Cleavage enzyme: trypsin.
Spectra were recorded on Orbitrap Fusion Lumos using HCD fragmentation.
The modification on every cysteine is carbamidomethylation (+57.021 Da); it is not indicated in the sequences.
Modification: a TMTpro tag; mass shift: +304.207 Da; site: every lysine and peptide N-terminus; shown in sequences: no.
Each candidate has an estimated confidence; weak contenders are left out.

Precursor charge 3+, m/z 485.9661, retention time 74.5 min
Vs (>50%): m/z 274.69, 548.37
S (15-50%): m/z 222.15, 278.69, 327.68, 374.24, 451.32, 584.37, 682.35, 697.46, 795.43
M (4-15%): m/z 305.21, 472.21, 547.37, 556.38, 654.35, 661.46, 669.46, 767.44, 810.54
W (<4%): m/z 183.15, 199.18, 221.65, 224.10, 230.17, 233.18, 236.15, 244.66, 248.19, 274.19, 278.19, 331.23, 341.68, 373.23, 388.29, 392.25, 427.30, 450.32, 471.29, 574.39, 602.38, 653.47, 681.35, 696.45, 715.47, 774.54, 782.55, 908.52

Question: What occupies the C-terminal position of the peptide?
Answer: Lysine [K].

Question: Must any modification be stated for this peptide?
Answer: Yes, as follows: phosphorylation on S1.

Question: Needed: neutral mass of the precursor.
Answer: The m/z less the proton mass (1.00728), all multiplied by 3, is 1454.876 Da.

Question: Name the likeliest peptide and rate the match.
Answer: S(+79.97)PILLPK (99%)

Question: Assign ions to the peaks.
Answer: 274.69 [y2++], 305.21 [tag ion], 331.23 [y3++], 451.32 [y1], 471.29 [b2-H3PO4], 472.21 [b1], 548.37 [y2], 584.37 [b3-H3PO4], 654.35 [a3], 661.46 [y3], 682.35 [b3], 697.46 [b4-H3PO4], 767.44 [a4], 774.54 [y4], 795.43 [b4], 810.54 [b5-H3PO4], 908.52 [b5]

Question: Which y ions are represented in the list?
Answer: y1, y2, y3 and y4.

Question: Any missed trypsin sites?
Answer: Zero.

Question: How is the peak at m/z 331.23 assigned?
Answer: The ion at m/z 331.23 is y3++, corresponding to the last 3 residues (LPK), charge 2+.

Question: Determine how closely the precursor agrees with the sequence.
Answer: Calculated m/z 485.9659 implies an error of +0.4 ppm.